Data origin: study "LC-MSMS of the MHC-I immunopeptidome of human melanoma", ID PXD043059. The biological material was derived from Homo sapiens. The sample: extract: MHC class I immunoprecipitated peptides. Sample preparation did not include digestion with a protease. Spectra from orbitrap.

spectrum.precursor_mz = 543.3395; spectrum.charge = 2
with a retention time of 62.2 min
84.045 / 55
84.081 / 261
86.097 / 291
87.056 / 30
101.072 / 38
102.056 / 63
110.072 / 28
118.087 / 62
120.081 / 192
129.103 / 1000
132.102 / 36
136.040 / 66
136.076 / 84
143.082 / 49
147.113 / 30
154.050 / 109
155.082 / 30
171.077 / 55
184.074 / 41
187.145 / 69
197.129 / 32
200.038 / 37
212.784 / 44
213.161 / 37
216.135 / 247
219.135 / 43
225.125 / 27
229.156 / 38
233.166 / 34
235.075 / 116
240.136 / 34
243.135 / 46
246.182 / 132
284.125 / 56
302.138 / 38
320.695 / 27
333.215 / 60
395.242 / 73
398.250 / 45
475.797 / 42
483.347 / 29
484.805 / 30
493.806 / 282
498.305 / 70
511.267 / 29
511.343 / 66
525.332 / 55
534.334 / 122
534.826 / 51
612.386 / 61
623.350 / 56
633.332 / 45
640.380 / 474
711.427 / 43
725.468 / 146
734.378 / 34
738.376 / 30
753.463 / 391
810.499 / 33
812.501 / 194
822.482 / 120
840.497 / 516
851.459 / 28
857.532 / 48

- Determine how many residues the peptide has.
  The peptide has 9 residues.

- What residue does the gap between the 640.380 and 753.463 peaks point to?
  gap=113.083; residue=leucine or isoleucine (L/I); residue mass=113.084

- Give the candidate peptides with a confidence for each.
  RLQLELSKV
Estimated confidence: firm, 99%

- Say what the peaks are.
  118.087 (y1), 246.182 (y2), 333.215 (y3), 398.250 (b3), 511.343 (b4), 640.380 (b5), 320.695 (b5++), 753.463 (b6), 840.497 (b7), 484.805 (b8++), 229.156 (y2-NH3), 623.350 (b5-NH3), 822.482 (b7-H2O), 475.797 (b8-H2O++), 612.386 (a5), 725.468 (a6), 812.501 (a7), 534.334 (p-H2O++), 534.826 (p-NH3++), 84.045 (immonium E-H2O), 84.081 (immonium K-NH3), 86.097 (immonium L/I), 101.072 (immonium Q), 102.056 (immonium E)

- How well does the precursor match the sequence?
  Calculation gives m/z 543.3375, hence an error of +3.7 ppm.

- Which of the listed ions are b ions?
  b3, b4, b5, b6, b7 and b8.